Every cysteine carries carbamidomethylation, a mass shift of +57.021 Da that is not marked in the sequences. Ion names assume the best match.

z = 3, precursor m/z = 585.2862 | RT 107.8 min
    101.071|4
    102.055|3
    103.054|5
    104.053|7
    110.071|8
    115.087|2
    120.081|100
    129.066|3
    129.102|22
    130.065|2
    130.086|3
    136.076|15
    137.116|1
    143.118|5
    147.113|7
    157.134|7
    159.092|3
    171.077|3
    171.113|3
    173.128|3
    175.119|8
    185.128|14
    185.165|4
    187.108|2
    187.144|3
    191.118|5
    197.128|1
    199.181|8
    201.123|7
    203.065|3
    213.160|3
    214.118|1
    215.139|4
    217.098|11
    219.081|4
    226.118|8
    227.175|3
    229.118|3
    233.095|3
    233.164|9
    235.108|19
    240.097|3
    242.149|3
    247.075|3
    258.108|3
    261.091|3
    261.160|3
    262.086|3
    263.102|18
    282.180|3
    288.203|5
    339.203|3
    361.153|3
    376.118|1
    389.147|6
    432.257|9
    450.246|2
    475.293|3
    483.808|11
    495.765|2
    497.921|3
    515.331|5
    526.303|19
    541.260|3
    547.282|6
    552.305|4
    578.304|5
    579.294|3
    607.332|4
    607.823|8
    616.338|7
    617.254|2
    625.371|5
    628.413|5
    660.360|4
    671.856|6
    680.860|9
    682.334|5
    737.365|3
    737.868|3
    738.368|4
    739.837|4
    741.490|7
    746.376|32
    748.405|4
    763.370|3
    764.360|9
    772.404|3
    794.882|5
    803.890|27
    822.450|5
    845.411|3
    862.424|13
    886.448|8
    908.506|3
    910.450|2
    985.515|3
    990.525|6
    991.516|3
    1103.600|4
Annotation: 147.11 [y1 +K] | 432.26 [y3 +RE] | 547.28 [y4 +D] | 660.36 [y5 +I] | 862.42 [y7 +DS] | 990.53 [y8 +K] | 495.77 [y8++] | 1103.60 [y9 +L] | 552.31 [y9++] | 616.34 [y10++ +Q] | 680.86 [y11++ +E] | 746.38 [y12++ +M] | 497.92 [y12+++] | 803.89 [y13++ +D] | 263.10 [b2 +FD] | 129.10 [y1-H2O] | 130.09 [y1-NH3] | 607.33 [y10-H2O++] | 607.82 [y10-NH3++] | 671.86 [y11-H2O++] | 737.37 [y12-H2O++] | 737.87 [y12-NH3++] | 794.88 [y13-H2O++] | 235.11 [a2] | 173.13 [int SI-CO] | 201.12 [int SI] | 203.07 [int DS] | 219.08 [int DM-CO] | 229.12 [int ID] | 233.10 [int ME-CO] | 240.10 [int EQ-H2O] | 242.15 [int QL] | 247.08 [int DM] | 258.11 [int EQ] | 261.09 [int ME] | 376.12 [int DME] | 389.15 [int MEQ] | 101.07 [Imm-Q] | 102.06 [Imm-E] | 104.05 [Imm-M] | 120.08 [Imm-F] | 738.37 [y12-NH3++ isotope]
Sequence: FDMEQLKDSIDREK
Reliability: 99%
Not ruled out: -
Bonds covered: 11 of 13
Taxon: Homo sapiens
Observed mass: 1752.837 Da

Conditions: The sample was prepared from Homo sapiens. Experimental condition: material: prostate tissue, formalin-fixed paraffin-embedded; method: Super-SILAC spike-in standard, SAX fractionation, Q Exactive; extract: whole cell protein extract, FASP digest. Proteolytic enzyme: trypsin. Precursor fragmentation: HCD.